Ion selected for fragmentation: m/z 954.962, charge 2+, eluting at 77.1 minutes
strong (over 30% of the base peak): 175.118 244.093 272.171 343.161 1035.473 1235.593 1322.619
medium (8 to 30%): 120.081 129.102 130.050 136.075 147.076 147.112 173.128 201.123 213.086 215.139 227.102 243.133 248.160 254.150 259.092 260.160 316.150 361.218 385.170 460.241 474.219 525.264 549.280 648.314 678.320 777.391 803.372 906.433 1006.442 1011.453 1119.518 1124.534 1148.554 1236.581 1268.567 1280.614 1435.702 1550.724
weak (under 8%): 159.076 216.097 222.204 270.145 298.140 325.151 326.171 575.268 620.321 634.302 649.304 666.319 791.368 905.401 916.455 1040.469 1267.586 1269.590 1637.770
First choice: ASLSDLSSLEEVEGMSVR (99%)
Mods: none
Elemental formula: C78H133N21O32S
Monoisotopic mass: 1907.9146 Da
Share of listed intensity explained: 36%
Bonds covered: 14 of 17
Source protein: E3 ubiquitin-protein ligase RNF34 (Rnf34, Q99KR6)
Taxon: Mus musculus
Precursor neutral mass: 1907.909 Da
Fragment annotation:
175.118: y1
361.218: y3
549.280: y5
678.320: y6
777.391: y7
906.433: y8
1035.473: y9
1148.554: y10
1235.593: y11
1322.619: y12
1435.702: y13
1550.724: y14
1637.770: y15
159.076: b2
474.219: b5
254.150: b3-H2O
298.140: internal LSD-H2O
316.150: internal LSD

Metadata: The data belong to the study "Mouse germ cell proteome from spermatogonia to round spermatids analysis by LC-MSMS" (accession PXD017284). The sample material stems from Mus musculus. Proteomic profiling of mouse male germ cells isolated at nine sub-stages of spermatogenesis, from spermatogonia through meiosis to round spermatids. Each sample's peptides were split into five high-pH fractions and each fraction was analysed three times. The sample: material: male germ cells; time: round spermatids; fraction: fraction 1. Proteins were cut into peptides with trypsin. The instrument in this experiment was Q Exactive HF; ions were fragmented by HCD.